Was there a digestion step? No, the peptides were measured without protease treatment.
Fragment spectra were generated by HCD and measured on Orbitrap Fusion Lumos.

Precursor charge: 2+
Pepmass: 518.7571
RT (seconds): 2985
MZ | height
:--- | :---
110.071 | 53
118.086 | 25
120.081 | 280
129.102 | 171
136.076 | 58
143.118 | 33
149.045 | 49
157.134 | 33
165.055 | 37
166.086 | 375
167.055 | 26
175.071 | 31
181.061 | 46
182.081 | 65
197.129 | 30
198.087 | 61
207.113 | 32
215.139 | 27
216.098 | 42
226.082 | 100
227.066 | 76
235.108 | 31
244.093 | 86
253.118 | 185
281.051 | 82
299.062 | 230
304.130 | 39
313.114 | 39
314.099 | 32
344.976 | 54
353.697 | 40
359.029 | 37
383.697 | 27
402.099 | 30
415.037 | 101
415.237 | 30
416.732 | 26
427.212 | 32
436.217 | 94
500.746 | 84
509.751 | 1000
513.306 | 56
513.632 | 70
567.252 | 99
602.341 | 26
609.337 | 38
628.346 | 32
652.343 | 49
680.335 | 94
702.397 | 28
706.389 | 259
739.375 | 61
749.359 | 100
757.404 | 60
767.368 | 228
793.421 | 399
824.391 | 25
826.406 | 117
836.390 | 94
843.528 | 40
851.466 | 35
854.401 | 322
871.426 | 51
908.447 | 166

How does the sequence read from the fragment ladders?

For the precursor at m/z 518.7571 in charge state 2+, the neutral mass is 1035.500 Da.

We read the y series from the C-terminus, starting from water plus a proton (19.018):
y1 166.086: +147.068 = F
y2 253.118: +87.032 = S
y? 609.337: +356.219 = a stretch that the mass alone does not identify
y? 706.389: +97.052 = P
y? 793.421: +87.032 = S
y? 908.447: +115.026 = D
Last y ion to MH+: 128.06 = Q

b ladder, starting at 1.007 for a proton, read from the N-terminus:
b2 244.093: +243.086 = a gap that could be D + Q, or E + N, or G + W
b? 871.426: +627.333 = a stretch that the mass alone does not identify
Gap from the last b ion to MH+ - H2O: 147.07 = F

Partial sequence: QDSP(356.219 Da)SF.

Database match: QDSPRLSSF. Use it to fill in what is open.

RLS weighs 356.217, for the gap of 356.219.
Calculated mass 1035.499 Da; observed 1035.500 Da.

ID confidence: 0.99
Ions assigned:
120.08 imm F
166.09 y1
175.07 int. SS
216.10 a2
226.08 b2-H2O
227.07 b2-NH3
235.11 y2-H2O
244.09 b2
253.12 y2
313.11 b3-H2O
314.10 b3-NH3
353.70 y6++
383.70 b7-H2O++
427.21 b8-H2O++
436.22 b8++
509.75 precursor-H2O++
567.25 b5-NH3
609.34 y5
680.34 b6-NH3
706.39 y6
767.37 b7-NH3
793.42 y7
854.40 b8-NH3
871.43 b8
908.45 y8